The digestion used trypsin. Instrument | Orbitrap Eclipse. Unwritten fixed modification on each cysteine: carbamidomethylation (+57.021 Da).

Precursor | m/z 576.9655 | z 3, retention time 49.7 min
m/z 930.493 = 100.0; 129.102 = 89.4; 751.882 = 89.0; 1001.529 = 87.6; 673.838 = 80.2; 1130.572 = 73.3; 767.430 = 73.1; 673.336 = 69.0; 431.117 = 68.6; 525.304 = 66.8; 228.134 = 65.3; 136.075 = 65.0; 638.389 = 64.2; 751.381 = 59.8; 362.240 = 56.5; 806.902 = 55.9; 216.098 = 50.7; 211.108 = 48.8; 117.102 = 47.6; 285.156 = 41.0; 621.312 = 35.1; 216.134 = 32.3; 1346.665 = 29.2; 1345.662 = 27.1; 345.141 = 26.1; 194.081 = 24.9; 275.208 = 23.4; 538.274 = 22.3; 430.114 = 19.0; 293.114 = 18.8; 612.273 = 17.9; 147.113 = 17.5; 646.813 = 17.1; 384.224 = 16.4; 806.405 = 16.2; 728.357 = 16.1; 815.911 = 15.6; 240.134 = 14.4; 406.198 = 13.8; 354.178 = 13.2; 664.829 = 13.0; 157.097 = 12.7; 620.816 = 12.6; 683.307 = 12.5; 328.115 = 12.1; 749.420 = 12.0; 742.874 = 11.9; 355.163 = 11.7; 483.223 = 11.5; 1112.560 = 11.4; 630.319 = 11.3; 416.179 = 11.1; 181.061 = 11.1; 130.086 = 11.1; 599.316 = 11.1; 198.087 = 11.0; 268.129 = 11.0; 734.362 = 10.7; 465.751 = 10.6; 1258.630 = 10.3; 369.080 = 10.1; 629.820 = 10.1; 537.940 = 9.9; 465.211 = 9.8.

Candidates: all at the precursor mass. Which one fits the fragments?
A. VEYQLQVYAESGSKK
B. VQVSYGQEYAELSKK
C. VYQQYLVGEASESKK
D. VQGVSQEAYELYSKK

Choice D, VQGVSQEAYELYSKK. Counting the matched b and y ions gives 3 for A, 5 for B, 3 for C and 20 for D.

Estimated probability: 99%
Assigned peaks: y1 (147.113); y2 (275.208); y3 (362.240); y4 (525.304); y5 (638.389); y6 (767.430); y7 (930.493); y7^2 (465.751); y8 (1001.529); y9 (1130.572); y10 (1258.630); y10^2 (629.820); y11 (1345.662); y11^2 (673.336); y13^2 (751.381); b2 (228.134); b3 (285.156); b4 (384.224); b6 (599.316); b7 (728.357); y1-18 (129.102); y1-17 (130.086); y6-18 (749.420); y9-18 (1112.560); y10-18^2 (620.816); y10-17^2 (621.312); y11-17^2 (664.829); y13-17^2 (742.874); y14-18^2 (806.405); y14-17^2 (806.902); b2-17 (211.108); b3-17 (268.129); internal GV (157.097); internal SQ-18 (198.087); internal SQ (216.098); internal SK (216.134); internal YE (293.114); internal SQE (345.141); internal YEL (406.198); internal SQEA (416.179); immonium Y (136.075); y10^2 iso1 (630.319); y11^2 iso1 (673.838); y13^2 iso1 (751.882); y11 iso1 (1346.665)